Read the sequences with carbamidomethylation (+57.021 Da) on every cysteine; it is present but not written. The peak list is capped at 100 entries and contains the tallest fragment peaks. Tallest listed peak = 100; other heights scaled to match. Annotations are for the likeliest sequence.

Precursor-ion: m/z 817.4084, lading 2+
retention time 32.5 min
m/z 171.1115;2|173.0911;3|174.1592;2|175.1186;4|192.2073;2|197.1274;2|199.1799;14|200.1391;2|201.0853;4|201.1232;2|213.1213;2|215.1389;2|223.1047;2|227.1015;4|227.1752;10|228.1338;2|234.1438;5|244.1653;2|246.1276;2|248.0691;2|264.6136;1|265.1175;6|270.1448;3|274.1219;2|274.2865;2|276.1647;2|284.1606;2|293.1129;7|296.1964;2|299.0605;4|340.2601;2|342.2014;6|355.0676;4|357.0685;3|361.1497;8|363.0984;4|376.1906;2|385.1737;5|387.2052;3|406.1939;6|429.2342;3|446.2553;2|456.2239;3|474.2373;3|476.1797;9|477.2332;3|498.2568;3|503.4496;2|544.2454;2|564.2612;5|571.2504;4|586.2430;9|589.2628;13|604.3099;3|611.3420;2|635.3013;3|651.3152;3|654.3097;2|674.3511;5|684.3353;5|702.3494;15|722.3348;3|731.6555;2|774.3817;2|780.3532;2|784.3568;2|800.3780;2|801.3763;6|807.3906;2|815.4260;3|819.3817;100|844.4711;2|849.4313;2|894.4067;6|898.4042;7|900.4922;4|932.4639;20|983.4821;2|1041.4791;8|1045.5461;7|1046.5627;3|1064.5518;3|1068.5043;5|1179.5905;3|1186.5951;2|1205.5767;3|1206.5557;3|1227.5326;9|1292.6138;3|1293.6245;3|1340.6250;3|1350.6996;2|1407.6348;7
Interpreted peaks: y2 +SK 234.1438 | y4 +GD 406.1939 | y5 +A 477.2332 | y6 +S 564.2612 | y7 +A 635.3013 | y8 +S 722.3348 | y9 +P 819.3817 | y10 +I 932.4639 | y11 +L 1045.5461 | y12 +C 1205.5767 | y13 +S 1292.6138 | y14 +D 1407.6348 | b2 +LL 227.1752 | b3 +D 342.2014 | b4 +S 429.2342 | b5 +C 589.2628 | b6 +L 702.3494 | b7 +I 815.4260 | y9-H2O 801.3763 | b5-H2O 571.2504 | b6-H2O 684.3353 | a2 199.1799 | a6 674.3511 | int(CL-CO) 246.1276 | int(SC) 248.0691 | int(CL) 274.1219 | int(DSC) 363.0984 | int(CLI) 387.2052 | int(SCLI) 474.2373 | int(LDSC) 476.1797 | y13 13C 1293.6245
Candidates, best first:
- LLDSCLIPSASAGDSK (very high)
PTMs: only the fixed ones; Calculated mass: 1632.8029 Da; Precursor mass error: -0.4 ppm; Matched intensity: 59%; Backbone bonds with an ion: 12 of 15; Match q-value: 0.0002; Neutral mass: 1632.802 Da; Residues the ladder does not order: G13-D14, S15-K16

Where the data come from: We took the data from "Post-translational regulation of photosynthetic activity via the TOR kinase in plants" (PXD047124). Organism: Nicotiana benthamiana. Conditions of this sample: material: leaf; treatment: biotin labelling; time: 30 min; extract: streptavidin enrichment of biotinylated proteins. Proteins were digested with trypsin. The peptide ions were fragmented by HCD; the mass spectrometer was Q Exactive.